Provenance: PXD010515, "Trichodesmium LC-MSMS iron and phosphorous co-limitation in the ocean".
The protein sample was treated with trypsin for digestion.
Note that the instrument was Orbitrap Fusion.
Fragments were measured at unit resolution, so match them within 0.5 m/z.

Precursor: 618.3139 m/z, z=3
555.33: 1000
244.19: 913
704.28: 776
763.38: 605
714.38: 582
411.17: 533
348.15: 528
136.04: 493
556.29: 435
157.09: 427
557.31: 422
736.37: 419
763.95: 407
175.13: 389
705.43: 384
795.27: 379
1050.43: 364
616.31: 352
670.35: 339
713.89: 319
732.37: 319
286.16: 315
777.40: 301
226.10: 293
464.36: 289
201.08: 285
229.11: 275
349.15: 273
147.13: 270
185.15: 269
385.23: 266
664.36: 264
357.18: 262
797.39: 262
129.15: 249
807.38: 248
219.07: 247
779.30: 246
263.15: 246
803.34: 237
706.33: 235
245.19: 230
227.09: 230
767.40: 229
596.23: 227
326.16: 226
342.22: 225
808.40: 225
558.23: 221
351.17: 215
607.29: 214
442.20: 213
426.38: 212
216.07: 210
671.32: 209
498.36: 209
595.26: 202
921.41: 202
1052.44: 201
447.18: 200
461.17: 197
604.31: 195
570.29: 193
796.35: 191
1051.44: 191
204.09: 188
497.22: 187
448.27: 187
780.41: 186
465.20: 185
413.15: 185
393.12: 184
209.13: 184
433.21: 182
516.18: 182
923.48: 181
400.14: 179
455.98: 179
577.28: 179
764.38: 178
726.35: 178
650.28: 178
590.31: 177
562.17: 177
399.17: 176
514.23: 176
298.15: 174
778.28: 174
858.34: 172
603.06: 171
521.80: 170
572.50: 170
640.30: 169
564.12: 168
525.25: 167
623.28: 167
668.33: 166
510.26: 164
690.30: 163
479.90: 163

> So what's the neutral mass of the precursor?
1851.920 Da, found by subtracting 1.00728 from the m/z and multiplying the difference by 3.

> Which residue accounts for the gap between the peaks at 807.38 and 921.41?
Observed 114.03, residue mass 114.04, matched to asparagine (N).

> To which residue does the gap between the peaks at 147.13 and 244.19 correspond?
The step is 97.06; proline (P) has residue mass 97.05 and matches it.

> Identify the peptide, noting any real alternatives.
LC[Carbamidomethyl]HPVEANEVFAEIPK - 99%

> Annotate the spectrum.
y(1) (147.13), y(2)-H2O (226.10), y(2) (244.19), y(3) (357.18), b(3)-H2O (393.12), b(3) (411.17), b(8)++ (461.17), y(5) (557.31), b(5) (607.29), y(6) (704.28), y(6) M+1 (705.43), b(6) (736.37), b(7) (807.38), b(8) (921.41), b(9) (1050.43), b(9) M+1 (1051.44)

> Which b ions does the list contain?
b3, b5, b6, b7, b8 and b9.

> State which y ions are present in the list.
y1, y2, y3, y5 and y6.

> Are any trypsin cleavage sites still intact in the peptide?
None were missed.

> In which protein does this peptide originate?
L-threonine aldolase (Tery_1646, Q115A4), residues 280 to 295.